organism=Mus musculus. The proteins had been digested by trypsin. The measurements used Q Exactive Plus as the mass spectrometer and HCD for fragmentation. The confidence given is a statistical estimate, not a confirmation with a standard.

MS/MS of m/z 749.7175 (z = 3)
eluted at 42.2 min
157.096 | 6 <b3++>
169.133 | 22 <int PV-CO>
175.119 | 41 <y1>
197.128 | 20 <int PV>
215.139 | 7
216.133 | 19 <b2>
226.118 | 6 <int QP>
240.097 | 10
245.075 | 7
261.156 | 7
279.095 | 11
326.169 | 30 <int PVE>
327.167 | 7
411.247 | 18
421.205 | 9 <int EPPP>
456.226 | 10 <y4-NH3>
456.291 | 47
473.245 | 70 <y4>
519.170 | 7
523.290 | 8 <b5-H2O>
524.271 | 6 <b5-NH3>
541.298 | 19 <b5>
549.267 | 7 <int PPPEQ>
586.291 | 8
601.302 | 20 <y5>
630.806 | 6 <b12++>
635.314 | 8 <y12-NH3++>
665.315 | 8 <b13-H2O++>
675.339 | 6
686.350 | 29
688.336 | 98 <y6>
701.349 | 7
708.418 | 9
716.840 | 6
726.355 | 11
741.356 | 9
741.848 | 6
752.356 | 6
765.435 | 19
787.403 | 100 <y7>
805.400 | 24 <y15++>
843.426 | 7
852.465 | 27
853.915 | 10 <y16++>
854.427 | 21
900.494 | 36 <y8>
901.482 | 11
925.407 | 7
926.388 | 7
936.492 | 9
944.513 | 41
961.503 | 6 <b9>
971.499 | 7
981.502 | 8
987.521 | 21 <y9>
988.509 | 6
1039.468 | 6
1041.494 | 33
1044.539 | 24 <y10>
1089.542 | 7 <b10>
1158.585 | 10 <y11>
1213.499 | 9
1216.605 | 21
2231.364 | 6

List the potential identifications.
SKPVEPPPEQNGSIVSQPNSR
Conf.: firm

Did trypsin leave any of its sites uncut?
No missed sites.

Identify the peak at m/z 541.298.
The ion b5 accounts for m/z 541.298: the first 5 residues (SKPVE), charge 1+.

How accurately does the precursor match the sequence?
The theoretical m/z is 749.7170, which gives an error of +0.7 ppm.